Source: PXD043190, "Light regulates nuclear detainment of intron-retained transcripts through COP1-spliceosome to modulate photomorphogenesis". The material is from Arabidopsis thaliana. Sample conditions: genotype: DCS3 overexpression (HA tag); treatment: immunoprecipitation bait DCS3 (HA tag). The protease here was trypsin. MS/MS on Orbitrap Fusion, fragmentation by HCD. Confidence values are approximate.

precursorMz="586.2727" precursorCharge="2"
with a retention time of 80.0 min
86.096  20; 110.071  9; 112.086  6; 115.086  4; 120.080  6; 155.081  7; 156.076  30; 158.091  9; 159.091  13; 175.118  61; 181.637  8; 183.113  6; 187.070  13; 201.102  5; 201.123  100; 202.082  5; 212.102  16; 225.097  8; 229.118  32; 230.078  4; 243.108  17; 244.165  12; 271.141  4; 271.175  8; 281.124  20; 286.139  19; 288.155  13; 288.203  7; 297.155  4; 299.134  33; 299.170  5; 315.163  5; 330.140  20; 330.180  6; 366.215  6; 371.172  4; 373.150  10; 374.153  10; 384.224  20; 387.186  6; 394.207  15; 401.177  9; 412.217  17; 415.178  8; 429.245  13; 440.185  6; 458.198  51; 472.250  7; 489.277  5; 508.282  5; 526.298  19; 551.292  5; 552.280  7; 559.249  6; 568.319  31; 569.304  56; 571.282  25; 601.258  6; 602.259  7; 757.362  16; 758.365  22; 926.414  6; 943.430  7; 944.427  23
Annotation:
y1 +H: 156.076
y2 +S: 243.108
y3 +S: 330.140
y4 +A: 401.177
y5 +G: 458.198
y6 +I: 571.282
y7 +W: 757.362
y9 +GE: 943.430
b2 +DL: 229.118
b3 +G: 286.139
b4 +E: 415.178
b5 +W: 601.258
y2-H2O: 225.097
y5-H2O: 440.185
a2: 201.123
a4: 387.186
internal GE: 187.070
internal GEW: 373.150
immonium L/I: 86.096
immonium H: 110.071
immonium W: 159.091
Top candidate: DLGEWIGASSH
Posterior probability: 99%
PTMs: none; Elemental formula: C51H74N14O18; Monoisotopic mass: 1170.5306 Da; Error: +0.3 ppm; Share of listed intensity explained: 44%; Bonds covered: 9 of 10; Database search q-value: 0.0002